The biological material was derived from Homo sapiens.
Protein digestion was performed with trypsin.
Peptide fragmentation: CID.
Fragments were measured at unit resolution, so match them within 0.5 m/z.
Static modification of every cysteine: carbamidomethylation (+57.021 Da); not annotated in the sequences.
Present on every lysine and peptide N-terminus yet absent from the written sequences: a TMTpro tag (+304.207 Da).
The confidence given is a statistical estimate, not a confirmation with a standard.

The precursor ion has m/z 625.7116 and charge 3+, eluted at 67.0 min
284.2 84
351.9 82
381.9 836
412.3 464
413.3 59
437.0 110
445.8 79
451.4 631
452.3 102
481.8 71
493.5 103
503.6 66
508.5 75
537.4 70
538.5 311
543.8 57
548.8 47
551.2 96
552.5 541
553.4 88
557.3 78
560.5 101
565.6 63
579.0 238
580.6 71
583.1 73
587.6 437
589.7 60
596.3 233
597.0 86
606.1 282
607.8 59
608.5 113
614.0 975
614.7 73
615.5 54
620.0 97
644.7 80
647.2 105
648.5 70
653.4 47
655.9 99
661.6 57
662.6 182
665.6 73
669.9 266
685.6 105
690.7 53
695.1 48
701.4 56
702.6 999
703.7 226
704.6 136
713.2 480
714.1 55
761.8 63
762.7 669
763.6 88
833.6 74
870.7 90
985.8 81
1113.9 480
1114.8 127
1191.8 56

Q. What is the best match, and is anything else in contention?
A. GINIPADQPITK (99%)

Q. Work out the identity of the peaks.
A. 351.9: b(4)^2 | 381.9: y(4)^2 | 451.4: y(1) | 452.3: y(1) M+1 | 493.5: b(7)^2 | 503.6: y(6)^2 | 552.5: y(2) | 553.4: y(2) M+1 | 587.6: y(8)^2 | 597.0: b(9)-H2O^2 | 606.1: b(9)^2 | 620.0: precursor-H2O^3 | 648.5: y(3)-NH3 | 662.6: b(10)^2 | 665.6: y(3) | 685.6: b(4)-NH3 | 701.4: y(10)^2 | 702.6: b(4) | 703.7: b(4) M+1 | 713.2: b(11)^2 | 762.7: y(4) | 763.6: y(4) M+1 | 870.7: b(6) | 985.8: b(7) | 1113.9: b(8) | 1114.8: b(8) M+1